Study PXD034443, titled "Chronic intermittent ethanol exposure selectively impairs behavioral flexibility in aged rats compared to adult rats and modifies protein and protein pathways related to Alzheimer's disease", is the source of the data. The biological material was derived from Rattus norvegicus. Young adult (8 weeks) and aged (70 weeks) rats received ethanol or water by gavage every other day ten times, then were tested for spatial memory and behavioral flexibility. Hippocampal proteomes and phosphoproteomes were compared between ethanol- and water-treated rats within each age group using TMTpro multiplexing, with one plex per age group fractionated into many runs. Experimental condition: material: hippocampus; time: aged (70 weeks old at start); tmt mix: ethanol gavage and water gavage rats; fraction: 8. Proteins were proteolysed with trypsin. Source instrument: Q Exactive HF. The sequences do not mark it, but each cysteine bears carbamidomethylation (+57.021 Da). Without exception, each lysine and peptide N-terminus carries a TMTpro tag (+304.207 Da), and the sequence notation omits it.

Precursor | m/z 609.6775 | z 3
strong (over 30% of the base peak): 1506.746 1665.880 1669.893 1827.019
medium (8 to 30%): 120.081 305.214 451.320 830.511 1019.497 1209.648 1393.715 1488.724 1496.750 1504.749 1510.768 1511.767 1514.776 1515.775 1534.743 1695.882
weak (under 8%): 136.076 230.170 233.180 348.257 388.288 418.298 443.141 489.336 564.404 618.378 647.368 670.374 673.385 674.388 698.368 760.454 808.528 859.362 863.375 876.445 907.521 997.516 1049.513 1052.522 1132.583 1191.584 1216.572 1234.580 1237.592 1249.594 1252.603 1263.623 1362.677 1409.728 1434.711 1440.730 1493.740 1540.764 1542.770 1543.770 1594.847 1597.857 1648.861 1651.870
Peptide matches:
#1 LAEYTDLMLK plus a sodium ion in place of a proton (+21.982 Da), site not determined (tentative, 40%)
#2 other (tentative, 60%)
Precursor neutral mass: 1826.011 Da
Fragment assignments:
451.320: y1
564.404: y2
808.528: y4
1209.648: y7
1409.728: y9
418.298: b1
489.336: b2
618.378: b3
1019.497: b6
1132.583: b7
1263.623: b8
1827.019: parent
136.076: imm(Y)
305.214: cleaved tag